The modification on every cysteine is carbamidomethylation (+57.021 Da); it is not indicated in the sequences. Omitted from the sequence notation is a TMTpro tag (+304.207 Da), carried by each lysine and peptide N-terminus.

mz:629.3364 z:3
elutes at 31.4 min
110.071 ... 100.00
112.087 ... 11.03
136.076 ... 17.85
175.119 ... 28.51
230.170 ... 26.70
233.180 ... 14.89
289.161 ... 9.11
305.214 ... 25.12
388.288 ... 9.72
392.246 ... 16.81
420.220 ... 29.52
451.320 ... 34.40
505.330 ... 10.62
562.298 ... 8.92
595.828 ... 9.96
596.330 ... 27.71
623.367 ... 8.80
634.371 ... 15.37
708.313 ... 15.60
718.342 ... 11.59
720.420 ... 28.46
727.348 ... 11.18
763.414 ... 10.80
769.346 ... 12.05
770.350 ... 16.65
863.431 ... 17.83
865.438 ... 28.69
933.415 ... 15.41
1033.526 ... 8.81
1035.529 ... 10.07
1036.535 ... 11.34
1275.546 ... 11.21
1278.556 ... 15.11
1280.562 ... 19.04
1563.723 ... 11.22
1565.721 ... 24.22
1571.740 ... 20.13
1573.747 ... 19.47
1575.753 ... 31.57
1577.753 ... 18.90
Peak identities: y1 at 451.320; y4 at 720.420; whole tag at 305.214; b1 at 392.246; b3 at 634.371; b10++ at 718.342; imm. R-NH3 at 112.087; b4 at 763.414; b2 at 505.330; y7++ at 562.298; y3 at 623.367
Putative IDs:
#1 SIEESCRPGDK: 99%
Calculated mass: 1884.9861 Da; Precursor error: +0.7 ppm; Matched intensity: 23%; Bond coverage: 7 of 10; Protein match: Succinate dehydrogenase [ubiquinone] flavoprotein subunit, mitochondrial (SDHA, P31040); Protein positions: 470-480; Observed mass: 1884.987 Da; Cleavage: one end was not made by the enzyme; Residues the ladder does not order: S5-R7, G9-D10

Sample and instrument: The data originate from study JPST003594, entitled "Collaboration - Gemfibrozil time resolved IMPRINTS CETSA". Organism(s): Homo sapiens. The sample: strain: PC3; fraction: 5. Digestion of the proteins employed trypsin. The instrument in this experiment was Q Exactive; ions were fragmented by HCD.